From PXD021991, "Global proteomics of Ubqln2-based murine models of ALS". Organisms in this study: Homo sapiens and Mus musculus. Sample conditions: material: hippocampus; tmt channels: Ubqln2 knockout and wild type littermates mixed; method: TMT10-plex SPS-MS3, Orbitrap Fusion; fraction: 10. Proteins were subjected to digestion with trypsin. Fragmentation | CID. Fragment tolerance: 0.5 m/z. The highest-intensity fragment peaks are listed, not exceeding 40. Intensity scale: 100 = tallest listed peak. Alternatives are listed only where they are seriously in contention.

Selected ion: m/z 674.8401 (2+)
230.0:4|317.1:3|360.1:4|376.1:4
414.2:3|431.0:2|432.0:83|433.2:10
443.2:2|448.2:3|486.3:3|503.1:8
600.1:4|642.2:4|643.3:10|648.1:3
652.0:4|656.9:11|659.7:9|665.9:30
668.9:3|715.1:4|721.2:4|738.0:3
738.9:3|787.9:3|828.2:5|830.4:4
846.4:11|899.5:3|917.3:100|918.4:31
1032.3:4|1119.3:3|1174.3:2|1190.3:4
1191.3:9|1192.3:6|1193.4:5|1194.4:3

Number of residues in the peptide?
The peptide is 11 residues long.

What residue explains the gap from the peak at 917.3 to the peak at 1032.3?
The residue mass of aspartate (D) is 115.0, which matches the gap of 115.0.

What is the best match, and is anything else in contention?
[TMT6plex]-SDPVSMPGSSR
Probability correct: 99%
Could also be: -

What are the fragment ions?
b1 at 317.1, b2-H2O at 414.2, b2 at 432.0, b2 13C at 433.2, y5 at 503.1, parent-H2O++ at 665.9, y7 at 721.2, b6-H2O at 828.2, b6 at 846.4, y9 at 917.3, y9 13C at 918.4, y10 at 1032.3, b10 at 1174.3